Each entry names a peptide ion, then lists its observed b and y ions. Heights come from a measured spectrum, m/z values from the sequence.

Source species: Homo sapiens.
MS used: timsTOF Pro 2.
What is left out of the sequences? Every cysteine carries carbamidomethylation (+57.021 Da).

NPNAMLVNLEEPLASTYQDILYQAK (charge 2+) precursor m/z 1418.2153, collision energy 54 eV
509.272=100 y4
854.419=90 b8
967.503=81 b9
346.208=79 y3
740.376=65 b7
1242.636=63 y10
641.308=55 b6
528.224=52 b5
1225.588=52 b11
1610.842=45 y14
1096.546=36 b10
735.440=35 y6
978.525=35 y8
1435.725=33 b13
622.356=29 y5
850.467=29 y7
1400.706=29 y12
1329.668=13 y11
1506.762=12 b14

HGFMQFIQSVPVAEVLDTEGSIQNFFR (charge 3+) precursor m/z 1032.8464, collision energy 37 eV
322.187=100 y2
1137.049=58 b21^2
636.813=50 b11^2
583.299=43 y4
835.922=37 b15^2
949.977=35 b17^2
1000.501=35 b18^2
892.464=30 b16^2
961.486=29 y17^2
1198.585=28 y10
431.207=25 b7^2
911.473=25 y7
601.255=24 b5
1175.567=24 b10
1314.642=24 b24^2
1426.696=16 y12
968.495=16 y8
588.287=15 b10^2
1571.767=14 b14
711.357=9 y5
469.256=7 y3
1313.612=7 y11

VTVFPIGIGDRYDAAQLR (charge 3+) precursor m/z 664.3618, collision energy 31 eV
772.913=100 y14^2
667.844=43 y12^2
895.981=33 y16^2
846.447=28 y15^2
300.192=25 b3
496.767=23 y8^2
946.505=20 y17^2
201.123=18 b2
582.791=16 y10^2
724.386=15 y13^2
1334.681=11 y12
558.336=10 y5
639.333=9 y11^2
447.260=7 b4
673.363=3 y6
714.419=3 b7

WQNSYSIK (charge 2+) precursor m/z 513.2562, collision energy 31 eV
347.229=100 y3
597.324=71 y5
711.367=69 y6
839.426=53 y7
510.292=52 y4
429.188=50 b3
516.220=40 b4
766.315=17 b6
315.145=11 b2
260.197=10 y2

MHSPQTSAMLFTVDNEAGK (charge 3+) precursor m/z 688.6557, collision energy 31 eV
385.169=100 b7^2
732.352=84 y7
420.687=73 b8^2
840.367=68 b8
269.107=65 b2
542.749=63 b10^2
291.129=60 b5^2
980.468=60 y9
486.207=58 b9^2
1093.552=52 y10
1231.560=48 b11
633.284=45 y6
366.680=45 y7^2
341.652=43 b6^2
666.807=41 b12^2
833.400=39 y8
971.407=38 b9
490.738=25 y9^2
616.284=23 b11^2
581.250=11 b5
518.257=10 y5
547.280=10 y10^2
1084.491=10 b10
1295.630=10 y12

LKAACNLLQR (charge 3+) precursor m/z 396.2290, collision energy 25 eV
416.262=100 y3
643.389=60 y5
874.456=49 y7
303.178=45 y2
529.346=43 y4
537.298=34 y9^2
658.334=27 b6
945.493=23 y8
242.186=19 b2
384.261=18 b4

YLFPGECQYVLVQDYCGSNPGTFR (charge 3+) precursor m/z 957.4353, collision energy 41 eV
577.309=100 y5
995.436=100 y9
995.429=57 b8
1158.492=53 b9
1158.500=45 y10
277.155=44 b2
289.158=41 y5^2
807.372=40 y14^2
691.352=36 y6
322.187=32 y2
1370.645=32 b11
498.222=30 y9^2
424.223=29 b3
835.406=28 y8
1257.561=28 b10
346.180=28 y6^2
423.235=28 y3
1597.772=26 b13
480.257=24 y4
707.340=23 b6
1500.654=22 y13
1224.041=21 y21^2
1469.713=21 b12
578.297=20 b5
778.384=19 y7
579.753=18 y10^2
750.830=17 y13^2
867.371=17 b7
637.267=16 y11^2
1273.527=13 y11
1613.738=13 y14
701.296=12 y12^2
521.276=11 b4
1401.585=10 y12

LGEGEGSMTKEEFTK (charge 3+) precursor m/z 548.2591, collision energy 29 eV
672.311=100 y12^2
579.279=83 y10^2
736.832=54 y13^2
395.229=48 y3
248.160=47 y2
624.774=47 b12^2
1100.529=46 y9
781.409=45 y6
882.457=44 y7
765.343=40 y14^2
653.314=38 y5
1343.615=38 y12
524.271=31 y4
1013.497=31 y8
1157.551=30 y10
543.241=25 b6
507.252=22 y8^2
550.768=19 y9^2
643.800=8 y11^2